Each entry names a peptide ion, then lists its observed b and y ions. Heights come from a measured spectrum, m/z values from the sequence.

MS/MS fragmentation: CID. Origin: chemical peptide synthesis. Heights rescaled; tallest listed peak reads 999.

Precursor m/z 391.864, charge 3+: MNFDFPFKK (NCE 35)
	m/z 138.1075 intensité 1 = y2++
	m/z 147.1128 intensité 7 = y1
	m/z 246.0907 intensité 68 = b2
	m/z 260.1681 intensité 40 = y4++
	m/z 275.2078 intensité 3 = y2
	m/z 333.7023 intensité 377 = y5++
	m/z 393.1591 intensité 1 = b3
	m/z 422.2762 intensité 21 = y3
	m/z 464.7500 intensité 280 = y7++
	m/z 508.1860 intensité 131 = b4
	m/z 514.2390 intensité 10 = b8++
	m/z 519.3289 intensité 58 = y4
	m/z 521.7715 intensité 999 = y8++
	m/z 655.2545 intensité 10 = b5
	m/z 666.3973 intensité 22 = y5
	m/z 752.3073 intensité 1 = b6
	m/z 781.4243 intensité 19 = y6
	m/z 899.3756 intensité 1 = b7
	m/z 928.4927 intensité 1 = y7

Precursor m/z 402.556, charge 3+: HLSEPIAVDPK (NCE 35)
	m/z 126.0788 intensité 4 = b2++
	m/z 147.1128 intensité 43 = y1
	m/z 180.0999 intensité 3 = y3++
	m/z 229.6341 intensité 45 = y4++
	m/z 234.1161 intensité 22 = b4++
	m/z 244.1656 intensité 346 = y2
	m/z 251.1503 intensité 15 = b2
	m/z 265.1526 intensité 138 = y5++
	m/z 282.6425 intensité 196 = b5++
	m/z 321.6947 intensité 26 = y6++
	m/z 338.1823 intensité 52 = b3
	m/z 339.1845 intensité 705 = b6++
	m/z 359.1925 intensité 79 = y3
	m/z 370.2211 intensité 131 = y7++
	m/z 374.7030 intensité 441 = b7++
	m/z 424.2372 intensité 199 = b8++
	m/z 458.2609 intensité 226 = y4
	m/z 467.2249 intensité 143 = b4
	m/z 478.2584 intensité 14 = y9++
	m/z 481.7507 intensité 105 = b9++
	m/z 529.2980 intensité 999 = y5
	m/z 530.2771 intensité 276 = b10++
	m/z 564.2776 intensité 326 = b5
	m/z 642.3821 intensité 24 = y6
	m/z 677.3617 intensité 170 = b6
	m/z 739.4349 intensité 3 = y7
	m/z 748.3988 intensité 72 = b7
	m/z 847.4672 intensité 1 = b8

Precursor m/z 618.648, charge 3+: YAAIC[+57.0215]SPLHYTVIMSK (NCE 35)
	m/z 183.0963 intensité 1 = y3++
	m/z 234.1448 intensité 2 = y2
	m/z 235.1077 intensité 80 = b2
	m/z 289.1725 intensité 1 = y5++
	m/z 306.1448 intensité 53 = b3
	m/z 365.1853 intensité 4 = y3
	m/z 419.2289 intensité 19 = b4
	m/z 421.2280 intensité 1 = y7++
	m/z 478.2694 intensité 4 = y4
	m/z 489.7575 intensité 4 = y8++
	m/z 507.2473 intensité 2 = b9++
	m/z 546.2995 intensité 3 = y9++
	m/z 577.3378 intensité 4 = y5
	m/z 579.2595 intensité 6 = b5
	m/z 588.7789 intensité 3 = b10++
	m/z 638.3419 intensité 54 = y11++
	m/z 639.3028 intensité 11 = b11++
	m/z 666.2916 intensité 2 = b6
	m/z 678.3855 intensité 4 = y6
	m/z 688.8370 intensité 2 = b12++
	m/z 718.3572 intensité 342 = y12++
	m/z 745.3790 intensité 1 = b13++
	m/z 763.3444 intensité 1 = b7
	m/z 774.8993 intensité 233 = y13++
	m/z 810.8993 intensité 999 = b14++
	m/z 841.4488 intensité 8 = y7
	m/z 876.4284 intensité 1 = b8
	m/z 978.5077 intensité 3 = y8
	m/z 1013.4873 intensité 1 = b9
	m/z 1091.5918 intensité 1 = y9
	m/z 1188.6445 intensité 3 = y10
	m/z 1275.6765 intensité 2 = y11
	m/z 1376.6667 intensité 1 = b12
	m/z 1435.7073 intensité 1 = y12
	m/z 1548.7913 intensité 1 = y13

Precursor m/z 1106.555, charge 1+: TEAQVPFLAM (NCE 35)
	m/z 334.1795 intensité 9 = y3
	m/z 430.1932 intensité 12 = b4
	m/z 481.2479 intensité 6 = y4
	m/z 529.2617 intensité 66 = b5
	m/z 578.3007 intensité 999 = y5
	m/z 626.3144 intensité 11 = b6
	m/z 677.3691 intensité 76 = y6
	m/z 773.3828 intensité 67 = b7
	m/z 805.4277 intensité 36 = y7
	m/z 876.4648 intensité 66 = y8
	m/z 886.4669 intensité 691 = b8
	m/z 957.5040 intensité 795 = b9
	m/z 1005.5074 intensité 1 = y9

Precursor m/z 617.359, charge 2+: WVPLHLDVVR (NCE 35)
	m/z 175.1190 intensité 4 = y1
	m/z 274.1874 intensité 2 = y2
	m/z 286.1550 intensité 45 = b2
	m/z 301.1870 intensité 1 = y5++
	m/z 317.1790 intensité 1 = b5++
	m/z 369.7165 intensité 79 = y6++
	m/z 373.2558 intensité 21 = y3
	m/z 383.2078 intensité 4 = b3
	m/z 426.2585 intensité 6 = y7++
	m/z 431.2345 intensité 25 = b7++
	m/z 474.7849 intensité 999 = y8++
	m/z 480.7687 intensité 1 = b8++
	m/z 488.2827 intensité 25 = y4
	m/z 496.2918 intensité 7 = b4
	m/z 524.3191 intensité 30 = y9++
	m/z 530.3029 intensité 3 = b9++
	m/z 601.3668 intensité 41 = y5
	m/z 633.3508 intensité 10 = b5
	m/z 738.4257 intensité 46 = y6
	m/z 746.4348 intensité 6 = b6
	m/z 851.5098 intensité 13 = y7
	m/z 861.4617 intensité 15 = b7
	m/z 948.5625 intensité 294 = y8
	m/z 960.5302 intensité 2 = b8
	m/z 1047.6310 intensité 1 = y9
	m/z 1059.5986 intensité 23 = b9

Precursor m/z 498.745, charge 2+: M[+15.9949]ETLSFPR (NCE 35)
	m/z 175.1190 intensité 142 = y1
	m/z 272.1717 intensité 506 = y2
	m/z 277.0853 intensité 571 = b2
	m/z 310.1818 intensité 27 = y5++
	m/z 378.1329 intensité 266 = b3
	m/z 419.2401 intensité 406 = y3
	m/z 425.2269 intensité 61 = y7++
	m/z 491.2170 intensité 148 = b4
	m/z 506.2722 intensité 694 = y4
	m/z 578.2490 intensité 136 = b5
	m/z 619.3562 intensité 600 = y5
	m/z 720.4039 intensité 999 = y6
	m/z 725.3174 intensité 65 = b6
	m/z 822.3702 intensité 59 = b7
	m/z 849.4465 intensité 126 = y7

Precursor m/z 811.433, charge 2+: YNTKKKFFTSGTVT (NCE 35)
	m/z 278.1135 intensité 16 = b2
	m/z 320.1816 intensité 1 = y3
	m/z 377.2031 intensité 2 = y4
	m/z 379.1612 intensité 11 = b3
	m/z 455.7609 intensité 1 = b7++
	m/z 464.2351 intensité 7 = y5
	m/z 494.2609 intensité 3 = y9++
	m/z 507.2562 intensité 5 = b4
	m/z 529.2951 intensité 1 = b8++
	m/z 558.3084 intensité 6 = y10++
	m/z 565.2828 intensité 13 = y6
	m/z 579.8190 intensité 8 = b9++
	m/z 622.3559 intensité 9 = y11++
	m/z 623.3350 intensité 32 = b10++
	m/z 635.3511 intensité 34 = b5
	m/z 651.8457 intensité 36 = b11++
	m/z 672.8797 intensité 49 = y12++
	m/z 702.3695 intensité 178 = b12++
	m/z 712.3512 intensité 25 = y7
	m/z 729.9012 intensité 65 = y13++
	m/z 751.9037 intensité 999 = b13++
	m/z 763.4461 intensité 52 = b6
	m/z 859.4196 intensité 12 = y8
	m/z 910.5145 intensité 28 = b7
	m/z 987.5146 intensité 44 = y9
	m/z 1057.5829 intensité 40 = b8
	m/z 1115.6095 intensité 52 = y10
	m/z 1158.6306 intensité 32 = b9
	m/z 1243.7045 intensité 9 = y11
	m/z 1245.6626 intensité 13 = b10
	m/z 1302.6841 intensité 4 = b11
	m/z 1344.7522 intensité 8 = y12
	m/z 1403.7318 intensité 3 = b12
	m/z 1458.7952 intensité 1 = y13
	m/z 1502.8002 intensité 1 = b13

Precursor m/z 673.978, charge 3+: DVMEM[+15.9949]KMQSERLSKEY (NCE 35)
	m/z 215.1026 intensité 78 = b2
	m/z 220.1130 intensité 1 = y3++
	m/z 311.1237 intensité 27 = y2
	m/z 320.1711 intensité 9 = y5++
	m/z 346.1431 intensité 39 = b3
	m/z 375.6617 intensité 15 = b6++
	m/z 398.2216 intensité 48 = y6++
	m/z 439.2187 intensité 32 = y3
	m/z 441.1819 intensité 26 = b7++
	m/z 462.7429 intensité 31 = y7++
	m/z 475.1857 intensité 62 = b4
	m/z 505.2112 intensité 39 = b8++
	m/z 506.2589 intensité 60 = y8++
	m/z 526.2507 intensité 41 = y4
	m/z 548.7272 intensité 49 = b9++
	m/z 570.2882 intensité 70 = y9++
	m/z 622.2211 intensité 71 = b5
	m/z 635.8085 intensité 575 = y10++
	m/z 639.3348 intensité 151 = y5
	m/z 691.2991 intensité 48 = b11++
	m/z 699.8559 intensité 174 = y11++
	m/z 747.8411 intensité 100 = b12++
	m/z 750.3161 intensité 43 = b6
	m/z 773.3736 intensité 362 = y12++
	m/z 795.4359 intensité 117 = y6
	m/z 837.8949 intensité 468 = y13++
	m/z 855.4046 intensité 518 = b14++
	m/z 881.3566 intensité 131 = b7
	m/z 903.4152 intensité 999 = y14++
	m/z 919.9259 intensité 329 = b15++
	m/z 924.4785 intensité 31 = y7
	m/z 1009.4152 intensité 9 = b8
	m/z 1011.5106 intensité 47 = y8
	m/z 1096.4471 intensité 8 = b9
	m/z 1139.5691 intensité 17 = y9
	m/z 1225.4897 intensité 5 = b10
	m/z 1270.6096 intensité 13 = y10
	m/z 1381.5908 intensité 2 = b11
	m/z 1398.7046 intensité 3 = y11
	m/z 1494.6749 intensité 1 = b12
	m/z 1545.7400 intensité 1 = y12

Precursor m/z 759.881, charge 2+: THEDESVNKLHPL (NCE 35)
	m/z 229.1547 intensité 100 = y2
	m/z 239.1139 intensité 87 = b2
	m/z 350.1327 intensité 23 = b6++
	m/z 361.2214 intensité 17 = y6++
	m/z 366.2136 intensité 80 = y3
	m/z 368.1565 intensité 88 = b3
	m/z 454.2716 intensité 28 = y8++
	m/z 479.2976 intensité 35 = y4
	m/z 483.1834 intensité 138 = b4
	m/z 576.3064 intensité 50 = y10++
	m/z 577.2778 intensité 42 = b10++
	m/z 607.3926 intensité 50 = y5
	m/z 612.2260 intensité 174 = b5
	m/z 640.8277 intensité 121 = y11++
	m/z 645.8073 intensité 999 = b11++
	m/z 694.3337 intensité 102 = b12++
	m/z 699.2580 intensité 66 = b6
	m/z 709.3572 intensité 139 = y12++
	m/z 721.4355 intensité 80 = y6
	m/z 798.3264 intensité 50 = b7
	m/z 820.5040 intensité 103 = y7
	m/z 907.5359 intensité 126 = y8
	m/z 912.3694 intensité 35 = b8
	m/z 1036.5786 intensité 79 = y9
	m/z 1040.4644 intensité 48 = b9
	m/z 1151.6055 intensité 76 = y10
	m/z 1153.5483 intensité 86 = b10
	m/z 1280.6481 intensité 114 = y11
	m/z 1290.6073 intensité 477 = b11
	m/z 1417.7070 intensité 2 = y12

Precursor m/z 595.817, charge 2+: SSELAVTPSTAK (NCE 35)
	m/z 175.0713 intensité 6 = b2
	m/z 218.1499 intensité 13 = y2
	m/z 304.1139 intensité 87 = b3
	m/z 319.1976 intensité 18 = y3
	m/z 352.2029 intensité 4 = y7++
	m/z 406.2296 intensité 19 = y4
	m/z 417.1980 intensité 265 = b4
	m/z 444.2635 intensité 9 = y9++
	m/z 488.2351 intensité 560 = b5
	m/z 503.2824 intensité 586 = y5
	m/z 508.7848 intensité 110 = y10++
	m/z 552.3008 intensité 24 = y11++
	m/z 587.3035 intensité 943 = b6
	m/z 604.3301 intensité 999 = y6
	m/z 688.3512 intensité 400 = b7
	m/z 703.3985 intensité 957 = y7
	m/z 774.4356 intensité 644 = y8
	m/z 785.4039 intensité 10 = b8
	m/z 872.4360 intensité 26 = b9
	m/z 887.5197 intensité 166 = y9
	m/z 973.4836 intensité 17 = b10
	m/z 1016.5623 intensité 53 = y10
	m/z 1044.5208 intensité 37 = b11

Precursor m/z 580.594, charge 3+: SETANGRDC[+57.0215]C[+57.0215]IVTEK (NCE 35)
	m/z 189.1052 intensité 134 = y3++
	m/z 217.0819 intensité 298 = b2
	m/z 276.1554 intensité 17 = y2
	m/z 295.1814 intensité 5 = y5++
	m/z 318.1296 intensité 83 = b3
	m/z 358.6697 intensité 7 = b7++
	m/z 375.1967 intensité 11 = y6++
	m/z 377.2031 intensité 55 = y3
	m/z 389.1667 intensité 31 = b4
	m/z 416.1832 intensité 25 = b8++
	m/z 455.2121 intensité 44 = y7++
	m/z 476.2715 intensité 110 = y4
	m/z 496.1985 intensité 52 = b9++
	m/z 512.7255 intensité 42 = y8++
	m/z 560.2311 intensité 120 = b6
	m/z 576.2139 intensité 2 = b10++
	m/z 589.3555 intensité 65 = y5
	m/z 590.7761 intensité 44 = y9++
	m/z 619.2868 intensité 352 = y10++
	m/z 632.7559 intensité 29 = b11++
	m/z 676.3083 intensité 776 = y11++
	m/z 682.2901 intensité 38 = b12++
	m/z 711.8268 intensité 999 = y12++
	m/z 732.8139 intensité 48 = b13++
	m/z 749.3862 intensité 131 = y6
	m/z 797.3352 intensité 99 = b14++
	m/z 826.8720 intensité 44 = y14++
	m/z 831.3591 intensité 34 = b8
	m/z 909.4169 intensité 55 = y7
	m/z 991.3898 intensité 4 = b9
	m/z 1024.4438 intensité 16 = y8
	m/z 1151.4204 intensité 1 = b10
	m/z 1237.5664 intensité 1 = y10
	m/z 1264.5045 intensité 1 = b11